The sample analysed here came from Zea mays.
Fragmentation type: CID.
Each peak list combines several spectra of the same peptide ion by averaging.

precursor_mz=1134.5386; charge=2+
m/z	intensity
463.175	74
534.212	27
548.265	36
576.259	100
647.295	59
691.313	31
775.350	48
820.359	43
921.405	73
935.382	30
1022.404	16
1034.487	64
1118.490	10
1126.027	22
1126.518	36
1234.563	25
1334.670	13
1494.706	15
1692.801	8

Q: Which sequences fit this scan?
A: FDEAIAQC(cam)SIVLTEDESNVK
Match confidence: 99%

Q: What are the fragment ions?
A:
| m/z | ion |
|---|---|
| 463.175 | b4 |
| 548.265 | a5 |
| 576.259 | b5 |
| 647.295 | b6 |
| 691.313 | y6 |
| 775.350 | b7 |
| 820.359 | y7 |
| 921.405 | y8 |
| 935.382 | b8 |
| 1022.404 | b9 |
| 1034.487 | y9 |
| 1234.563 | b11 |

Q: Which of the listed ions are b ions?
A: b4, b5, b6, b7, b8, b9 and b11.